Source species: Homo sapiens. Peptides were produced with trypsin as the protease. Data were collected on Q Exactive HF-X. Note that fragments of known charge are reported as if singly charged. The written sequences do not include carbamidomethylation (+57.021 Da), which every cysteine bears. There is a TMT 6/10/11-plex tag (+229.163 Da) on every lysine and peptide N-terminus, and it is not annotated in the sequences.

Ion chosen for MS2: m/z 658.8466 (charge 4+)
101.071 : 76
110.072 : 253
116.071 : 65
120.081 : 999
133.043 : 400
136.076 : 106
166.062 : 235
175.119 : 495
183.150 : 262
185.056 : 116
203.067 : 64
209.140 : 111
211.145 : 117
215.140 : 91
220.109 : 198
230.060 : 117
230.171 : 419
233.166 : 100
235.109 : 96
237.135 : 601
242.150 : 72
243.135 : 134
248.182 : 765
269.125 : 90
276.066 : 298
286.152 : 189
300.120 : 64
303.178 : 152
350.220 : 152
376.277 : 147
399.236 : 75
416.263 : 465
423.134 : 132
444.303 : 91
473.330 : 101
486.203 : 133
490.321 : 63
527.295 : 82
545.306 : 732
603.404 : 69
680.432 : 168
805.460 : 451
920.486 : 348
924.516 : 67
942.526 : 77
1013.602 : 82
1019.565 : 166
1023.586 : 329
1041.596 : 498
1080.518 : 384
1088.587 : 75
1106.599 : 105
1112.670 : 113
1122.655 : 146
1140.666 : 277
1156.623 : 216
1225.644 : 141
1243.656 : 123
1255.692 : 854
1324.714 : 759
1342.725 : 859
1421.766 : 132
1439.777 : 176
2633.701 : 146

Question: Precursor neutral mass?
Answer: Multiplying (m/z − 1.00728) by 4 gives a neutral mass of 2631.357 Da.

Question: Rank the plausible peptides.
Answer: VHLTPYTVDSPICDFLELQR - 0.99

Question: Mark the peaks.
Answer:
mz,ion
120.081,imm. F
1342.725,b10
1255.692,b9
1324.714,b10-H2O
545.306,y4
1041.596,b7
175.119,y1
416.263,y3
805.460,y6
230.171,intact tag
133.043,imm. C(cam)
1080.518,y8
920.486,y7
1023.586,b7-H2O
276.066,CD internal
1140.666,b8
183.150,PI-CO internal
110.072,imm. H
286.152,y2-NH3
1439.777,b11
680.432,b4
303.178,y2
1122.655,b8-H2O
243.135,LE internal
486.203,PICD internal
1421.766,b11-H2O
423.134,CDF internal
211.145,PI internal
185.056,DS-H2O internal
1112.670,a8
136.076,imm. Y
215.140,LT internal
527.295,y4-H2O
1013.602,a7
101.071,imm. Q
399.236,y3-NH3
242.150,LQ internal
203.067,DS internal
300.120,DSP internal

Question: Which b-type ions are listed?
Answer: b4, b7, b8, b9, b10 and b11.

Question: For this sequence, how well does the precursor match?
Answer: The calculated m/z comes out at 658.8465, for an error of +0.1 ppm.

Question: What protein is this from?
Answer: Cell cycle and apoptosis regulator protein 2 (CCAR2, Q8N163), residues 226 to 245.